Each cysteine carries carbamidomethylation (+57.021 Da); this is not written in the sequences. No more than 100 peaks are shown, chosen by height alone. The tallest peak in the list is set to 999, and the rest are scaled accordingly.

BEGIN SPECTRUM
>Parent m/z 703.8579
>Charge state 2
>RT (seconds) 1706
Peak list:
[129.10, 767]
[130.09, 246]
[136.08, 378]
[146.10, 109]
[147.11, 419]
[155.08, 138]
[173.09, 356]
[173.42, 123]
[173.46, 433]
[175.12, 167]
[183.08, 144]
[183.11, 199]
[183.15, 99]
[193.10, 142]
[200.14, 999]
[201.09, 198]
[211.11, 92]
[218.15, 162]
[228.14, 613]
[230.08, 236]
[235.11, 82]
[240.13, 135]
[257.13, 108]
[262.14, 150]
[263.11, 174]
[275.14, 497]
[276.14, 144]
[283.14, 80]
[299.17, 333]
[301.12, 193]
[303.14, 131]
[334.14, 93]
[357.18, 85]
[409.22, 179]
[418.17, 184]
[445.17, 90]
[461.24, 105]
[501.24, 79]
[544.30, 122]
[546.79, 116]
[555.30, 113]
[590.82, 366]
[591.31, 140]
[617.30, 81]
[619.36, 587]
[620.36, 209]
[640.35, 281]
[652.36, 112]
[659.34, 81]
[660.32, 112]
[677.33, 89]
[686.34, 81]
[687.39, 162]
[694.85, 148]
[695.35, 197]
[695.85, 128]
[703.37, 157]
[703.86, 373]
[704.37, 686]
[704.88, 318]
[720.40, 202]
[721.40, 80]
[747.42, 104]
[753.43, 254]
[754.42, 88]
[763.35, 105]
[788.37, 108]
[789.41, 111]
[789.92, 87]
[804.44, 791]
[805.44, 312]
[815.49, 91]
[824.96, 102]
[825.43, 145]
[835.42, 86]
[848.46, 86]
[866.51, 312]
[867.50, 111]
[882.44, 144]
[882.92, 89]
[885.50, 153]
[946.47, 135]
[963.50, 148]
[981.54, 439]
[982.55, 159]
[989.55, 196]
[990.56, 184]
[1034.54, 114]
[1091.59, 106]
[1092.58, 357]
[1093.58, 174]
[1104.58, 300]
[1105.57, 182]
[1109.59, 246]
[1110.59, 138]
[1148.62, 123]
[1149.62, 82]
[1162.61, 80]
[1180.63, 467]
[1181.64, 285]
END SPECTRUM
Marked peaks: 175.12 is y1, 275.14 is a2, 276.14 is a2 isotope, 303.14 is b2, 409.22 is y3, 418.17 is b3, 619.36 is y5, 620.36 is y5 isotope, 694.85 is precursor-H2O++, 695.35 is precursor-NH3++, 695.85 is precursor-NH3++ isotope, 703.86 is precursor++, 747.42 is y6, 788.37 is b7, 804.44 is y7, 805.44 is y7 isotope, 989.55 is y9, 990.56 is y9 isotope, 1104.58 is y10
Top candidate: (+26)-EFDGKGQPISFR (0.75)

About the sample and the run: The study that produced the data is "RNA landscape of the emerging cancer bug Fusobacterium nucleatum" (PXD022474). Material from Fusobacterium nucleatum subsp. nucleatum ATCC 23726 was analysed. Sample details: strain: ATCC 23726. Digested with trypsin. Peptides were fragmented with HCD and the spectra were recorded on Orbitrap Fusion.